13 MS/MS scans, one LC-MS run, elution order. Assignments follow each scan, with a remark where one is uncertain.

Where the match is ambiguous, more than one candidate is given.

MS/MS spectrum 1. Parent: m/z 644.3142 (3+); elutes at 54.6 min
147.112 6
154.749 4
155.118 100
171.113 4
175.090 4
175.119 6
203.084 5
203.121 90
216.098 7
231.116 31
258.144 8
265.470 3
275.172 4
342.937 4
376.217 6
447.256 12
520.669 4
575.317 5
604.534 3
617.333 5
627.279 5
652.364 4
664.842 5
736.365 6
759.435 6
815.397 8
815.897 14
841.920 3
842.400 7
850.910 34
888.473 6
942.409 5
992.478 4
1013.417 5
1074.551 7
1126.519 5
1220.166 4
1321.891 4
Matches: {"VMAGTGSNSTHEAIQATQK": 0.99}
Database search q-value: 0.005
Order taken from the database: V1-M2, G4-T5, G6-H11, A13-I14
Peak labels:
147.11	y1
175.09	MA-CO internal
203.08	MA internal
203.12	a2
216.10	GTG internal
231.12	b2
258.14	y2-NH3
275.17	y2
376.22	y3
447.26	y4
575.32	y5
736.37	y14 2+
759.44	y7
815.40	y16 2+
815.90	y16 2+ iso1
841.92	y17-H2O 2+
842.40	y17-NH3 2+
850.91	y17 2+
888.47	y8

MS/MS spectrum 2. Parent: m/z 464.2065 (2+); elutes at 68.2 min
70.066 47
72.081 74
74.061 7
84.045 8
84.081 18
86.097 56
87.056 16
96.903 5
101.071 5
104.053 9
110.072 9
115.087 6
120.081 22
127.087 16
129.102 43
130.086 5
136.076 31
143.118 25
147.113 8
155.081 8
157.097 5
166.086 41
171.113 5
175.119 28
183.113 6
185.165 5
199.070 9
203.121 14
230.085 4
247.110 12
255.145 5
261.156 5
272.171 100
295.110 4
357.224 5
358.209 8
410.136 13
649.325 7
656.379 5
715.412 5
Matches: {"VM[Oxidation]FM[Oxidation]DPR": 0.35}
Peak labels:
70.07	imm. P
72.08	imm. V
104.05	imm. M
120.08	imm. F
175.12	y1
183.11	b2-CH4SO
247.11	b2
255.15	y2-NH3
272.17	y2
295.11	M[Oxidation]F internal
410.14	FM[Oxidation]D internal

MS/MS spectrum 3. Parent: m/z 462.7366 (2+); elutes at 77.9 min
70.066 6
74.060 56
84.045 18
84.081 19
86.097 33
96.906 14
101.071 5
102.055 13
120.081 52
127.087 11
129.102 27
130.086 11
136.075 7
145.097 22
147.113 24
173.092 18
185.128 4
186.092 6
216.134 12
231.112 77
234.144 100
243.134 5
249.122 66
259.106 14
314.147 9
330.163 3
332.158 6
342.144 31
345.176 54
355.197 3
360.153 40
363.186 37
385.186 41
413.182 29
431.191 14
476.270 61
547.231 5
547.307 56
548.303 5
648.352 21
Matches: {"EFTALESK": 0.99}
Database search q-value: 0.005
Order taken from the database: E1-F2
Peak labels:
74.06	imm. T
84.05	imm. E-H2O
84.08	imm. K-NH3
86.10	imm. L/I
102.06	a1
120.08	imm. F
129.10	y1-H2O
130.09	y1-NH3
145.10	TA-CO internal
147.11	y1
173.09	TA internal
185.13	AL internal
216.13	y2-H2O
234.14	y2
243.13	LE internal
249.12	a2
259.11	b2-H2O
330.16	LES internal
345.18	y3-H2O
360.15	b3-H2O
363.19	y3
431.19	b4-H2O
476.27	y4
547.31	y5
648.35	y6

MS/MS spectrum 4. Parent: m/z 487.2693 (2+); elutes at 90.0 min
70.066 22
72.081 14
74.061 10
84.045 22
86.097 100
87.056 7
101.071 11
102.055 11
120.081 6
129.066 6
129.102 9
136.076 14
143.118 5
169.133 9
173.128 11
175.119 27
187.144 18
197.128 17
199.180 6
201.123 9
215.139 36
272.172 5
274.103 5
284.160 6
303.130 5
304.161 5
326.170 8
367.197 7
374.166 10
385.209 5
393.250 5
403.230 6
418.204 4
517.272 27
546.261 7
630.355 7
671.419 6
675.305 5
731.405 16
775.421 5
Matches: {"EITINVER": 0.95}
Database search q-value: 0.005
Order taken from the database: E1-I2
Peak labels:
72.08	imm. V
74.06	imm. T
84.05	imm. E-H2O
86.10	imm. L/I
87.06	imm. N
102.06	a1
175.12	y1
215.14	a2
304.16	y2
326.17	b3-H2O
403.23	y3
517.27	y4
630.36	y5
731.41	y6

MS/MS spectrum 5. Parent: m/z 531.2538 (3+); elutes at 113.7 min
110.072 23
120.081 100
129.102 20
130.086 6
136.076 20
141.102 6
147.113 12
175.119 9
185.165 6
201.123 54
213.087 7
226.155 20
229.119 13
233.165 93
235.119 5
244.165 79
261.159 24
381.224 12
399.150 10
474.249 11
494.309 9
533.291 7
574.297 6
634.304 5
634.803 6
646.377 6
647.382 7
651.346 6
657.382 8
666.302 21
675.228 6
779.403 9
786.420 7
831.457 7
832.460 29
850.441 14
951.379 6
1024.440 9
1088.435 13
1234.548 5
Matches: no peptide assigned

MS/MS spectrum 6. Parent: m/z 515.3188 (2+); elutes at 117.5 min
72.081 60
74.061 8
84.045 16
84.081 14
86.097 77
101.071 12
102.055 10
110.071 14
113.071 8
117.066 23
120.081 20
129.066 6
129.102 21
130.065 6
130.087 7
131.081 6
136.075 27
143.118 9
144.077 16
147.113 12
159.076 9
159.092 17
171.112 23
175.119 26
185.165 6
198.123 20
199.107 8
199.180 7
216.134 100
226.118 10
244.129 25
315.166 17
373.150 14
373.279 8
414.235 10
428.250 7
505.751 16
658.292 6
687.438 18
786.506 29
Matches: {"TAAAIKDVLK": 0.55}
Peak labels:
72.08	imm. V
74.06	a1
84.08	imm. K-NH3
86.10	imm. L/I
129.10	y1-H2O
130.09	y1-NH3
147.11	y1
216.13	a3
226.12	b3-H2O
244.13	b3
315.17	b4
428.25	b5
786.51	y7

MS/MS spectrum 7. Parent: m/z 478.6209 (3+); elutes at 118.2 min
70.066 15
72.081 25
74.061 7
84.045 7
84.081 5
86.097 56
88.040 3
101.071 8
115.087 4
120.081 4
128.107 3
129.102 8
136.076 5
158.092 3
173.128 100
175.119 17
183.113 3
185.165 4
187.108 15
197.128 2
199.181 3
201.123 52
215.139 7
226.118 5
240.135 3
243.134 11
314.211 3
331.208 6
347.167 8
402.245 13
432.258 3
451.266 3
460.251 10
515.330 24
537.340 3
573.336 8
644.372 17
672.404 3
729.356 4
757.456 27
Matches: {"KPPITPQVLLGDR": 0.95}
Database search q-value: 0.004
Order taken from the database: K1-T5, P6-Q7, G11-D12
Peak labels:
70.07	imm. P
72.08	imm. V
74.06	imm. T
84.05	imm. Q-NH3
84.08	imm. K-NH3
86.10	imm. L/I
88.04	imm. D
101.07	imm. Q
158.09	y1-NH3
175.12	y1
347.17	y3
460.25	y4
537.34	b5
573.34	y5
644.37	y12-H2O 2+
672.40	y6
Probably mixed in: TVLELAGVR, charge 2, m/z 479.29; its peaks: b2 201.12, y3 331.21, y4 402.25, y5 515.33, y7 757.46

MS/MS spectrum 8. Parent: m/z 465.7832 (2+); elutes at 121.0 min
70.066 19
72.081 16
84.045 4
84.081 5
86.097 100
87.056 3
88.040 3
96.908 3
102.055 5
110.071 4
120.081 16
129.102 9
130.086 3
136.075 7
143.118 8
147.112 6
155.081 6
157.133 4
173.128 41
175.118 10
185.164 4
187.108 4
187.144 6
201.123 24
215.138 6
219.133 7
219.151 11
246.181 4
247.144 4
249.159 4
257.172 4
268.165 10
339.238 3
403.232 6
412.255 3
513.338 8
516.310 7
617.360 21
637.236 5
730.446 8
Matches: {"SLITIVER": 0.80}
Peak labels:
72.08	imm. V
84.05	imm. E-H2O
86.10	imm. L/I
102.06	imm. E
173.13	a2
175.12	y1
187.14	IT-CO internal
201.12	b2
215.14	IT internal
403.23	y3
516.31	y4
617.36	y5
730.45	y6

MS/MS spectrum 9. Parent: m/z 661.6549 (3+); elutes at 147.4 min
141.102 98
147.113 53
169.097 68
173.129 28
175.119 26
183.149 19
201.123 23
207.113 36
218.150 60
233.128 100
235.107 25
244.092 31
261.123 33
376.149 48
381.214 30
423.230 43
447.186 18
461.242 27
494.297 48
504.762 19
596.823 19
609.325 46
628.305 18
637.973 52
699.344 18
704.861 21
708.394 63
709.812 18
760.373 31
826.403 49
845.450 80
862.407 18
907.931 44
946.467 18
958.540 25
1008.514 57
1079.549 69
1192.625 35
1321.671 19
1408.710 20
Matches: none found

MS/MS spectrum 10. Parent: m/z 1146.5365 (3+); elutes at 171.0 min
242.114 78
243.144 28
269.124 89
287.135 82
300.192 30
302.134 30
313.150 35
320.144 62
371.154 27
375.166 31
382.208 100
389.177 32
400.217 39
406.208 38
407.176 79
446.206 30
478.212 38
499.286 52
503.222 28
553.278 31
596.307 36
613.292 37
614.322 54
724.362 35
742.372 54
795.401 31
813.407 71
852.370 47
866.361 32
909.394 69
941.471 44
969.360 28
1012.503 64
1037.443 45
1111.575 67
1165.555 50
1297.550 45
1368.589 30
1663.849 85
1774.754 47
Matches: no peptide assigned

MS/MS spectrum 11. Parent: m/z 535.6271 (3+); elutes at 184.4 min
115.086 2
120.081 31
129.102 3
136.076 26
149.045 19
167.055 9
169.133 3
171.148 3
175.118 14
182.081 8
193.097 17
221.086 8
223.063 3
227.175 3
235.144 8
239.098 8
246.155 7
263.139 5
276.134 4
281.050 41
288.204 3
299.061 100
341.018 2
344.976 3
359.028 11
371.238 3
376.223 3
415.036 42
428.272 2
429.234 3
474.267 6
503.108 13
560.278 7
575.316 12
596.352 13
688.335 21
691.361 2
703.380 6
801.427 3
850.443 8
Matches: unassigned

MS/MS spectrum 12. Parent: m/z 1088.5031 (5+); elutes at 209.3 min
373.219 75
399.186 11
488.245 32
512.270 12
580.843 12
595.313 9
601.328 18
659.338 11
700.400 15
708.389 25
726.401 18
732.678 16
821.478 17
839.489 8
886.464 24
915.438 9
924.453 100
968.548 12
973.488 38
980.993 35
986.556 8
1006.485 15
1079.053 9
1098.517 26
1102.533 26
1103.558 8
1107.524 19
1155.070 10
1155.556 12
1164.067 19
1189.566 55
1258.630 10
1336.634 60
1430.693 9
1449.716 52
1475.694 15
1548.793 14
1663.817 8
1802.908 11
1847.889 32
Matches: unidentified

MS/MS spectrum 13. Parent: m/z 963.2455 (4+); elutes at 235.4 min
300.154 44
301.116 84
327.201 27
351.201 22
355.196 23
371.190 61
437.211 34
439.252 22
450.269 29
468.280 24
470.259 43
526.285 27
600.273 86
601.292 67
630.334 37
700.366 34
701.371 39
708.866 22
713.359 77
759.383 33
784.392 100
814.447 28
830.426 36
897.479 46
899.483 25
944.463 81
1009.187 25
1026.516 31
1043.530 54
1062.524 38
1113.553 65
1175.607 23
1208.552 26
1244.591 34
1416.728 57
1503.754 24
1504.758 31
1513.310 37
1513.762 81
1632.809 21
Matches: {"AEVAVMVYQALVQDNNFP[Oxidation]VIESPYLVNAEATDVPK": 0.90}
Order taken from the database: A1-V3, Y8-A10, V12-I20, P23-L25, E29-K35
Peak labels:
300.15	b3
327.20	LVN internal
371.19	b4
470.26	b5
601.29	b6
700.37	b7
708.87	y13 2+
759.38	y7
830.43	y8
944.46	y9
1043.53	y10
1062.52	b10
1175.61	b11
1416.73	y13
1503.75	y14
1504.76	y14 iso1
1632.81	y15

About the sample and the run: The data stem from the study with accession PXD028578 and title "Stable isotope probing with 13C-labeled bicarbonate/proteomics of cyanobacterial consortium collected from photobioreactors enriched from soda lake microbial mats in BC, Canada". Sample source (organism): Phormidium sp. OSCR. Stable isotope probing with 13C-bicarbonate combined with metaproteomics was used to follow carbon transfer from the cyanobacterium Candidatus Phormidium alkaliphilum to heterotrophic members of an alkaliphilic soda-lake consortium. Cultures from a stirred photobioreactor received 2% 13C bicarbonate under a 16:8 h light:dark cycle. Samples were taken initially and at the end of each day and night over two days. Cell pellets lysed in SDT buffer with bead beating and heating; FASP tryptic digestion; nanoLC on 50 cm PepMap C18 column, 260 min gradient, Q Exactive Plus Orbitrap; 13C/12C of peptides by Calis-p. The sample: material: cell pellet; treatment: 13C-bicarbonate (2% 13C); setting: stirred photobioreactor, 16:8 h light:dark. The proteins underwent trypsin digestion. Peptides were fragmented with HCD.